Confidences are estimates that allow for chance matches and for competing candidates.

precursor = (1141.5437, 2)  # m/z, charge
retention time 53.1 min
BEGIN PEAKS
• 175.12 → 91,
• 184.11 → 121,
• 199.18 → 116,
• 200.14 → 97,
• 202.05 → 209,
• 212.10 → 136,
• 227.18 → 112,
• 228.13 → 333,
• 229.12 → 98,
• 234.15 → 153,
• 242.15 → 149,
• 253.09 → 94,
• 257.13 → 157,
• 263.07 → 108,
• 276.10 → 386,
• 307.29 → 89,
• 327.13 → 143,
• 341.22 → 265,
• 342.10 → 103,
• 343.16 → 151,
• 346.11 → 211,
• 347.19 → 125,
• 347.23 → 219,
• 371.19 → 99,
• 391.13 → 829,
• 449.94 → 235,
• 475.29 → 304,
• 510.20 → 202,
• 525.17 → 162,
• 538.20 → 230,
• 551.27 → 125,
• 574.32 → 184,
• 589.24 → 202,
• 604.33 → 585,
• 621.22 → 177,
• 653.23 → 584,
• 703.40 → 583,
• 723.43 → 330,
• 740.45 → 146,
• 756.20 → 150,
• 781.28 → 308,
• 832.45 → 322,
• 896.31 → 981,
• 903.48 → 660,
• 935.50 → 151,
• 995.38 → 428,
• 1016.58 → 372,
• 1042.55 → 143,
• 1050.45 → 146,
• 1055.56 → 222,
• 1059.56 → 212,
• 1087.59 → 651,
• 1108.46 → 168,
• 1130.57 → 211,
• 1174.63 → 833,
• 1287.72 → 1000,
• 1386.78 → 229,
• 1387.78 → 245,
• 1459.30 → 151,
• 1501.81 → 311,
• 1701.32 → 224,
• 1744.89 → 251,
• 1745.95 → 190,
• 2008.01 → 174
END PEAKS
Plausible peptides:
* (+57.02)-AM(+15.99)DFDQDVLSALAEVEQLSK: 0.90
Monoisotopic mass: 2281.0784 Da | Error: -2.4 ppm | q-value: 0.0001 | Measured neutral mass: 2281.073 Da
Explained peaks:
234.15: y2
347.23: y3
475.29: y4
604.33: y5
703.40: y6
832.45: y7
903.48: y8
1016.58: y9
1087.59: y10
1174.63: y11
1287.72: y12
1386.78: y13
1501.81: y14
1744.89: y16
276.10: b2
391.13: b3
538.20: b4
653.23: b5
781.28: b6
896.31: b7
995.38: b8
1108.46: b9
212.10: b2-CH4SO
327.13: b3-CH4SO
510.20: a4
229.12: internal EV
242.15: internal QL
343.16: internal QDV
371.19: internal EQL
525.17: internal M(+15.99)DFD
1387.78: y13 M+1

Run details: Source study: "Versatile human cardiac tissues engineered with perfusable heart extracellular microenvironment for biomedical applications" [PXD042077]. Species: Sus scrofa domesticus. Enzyme: trypsin. The measurements used Q Exactive HF as the mass spectrometer and HCD for fragmentation.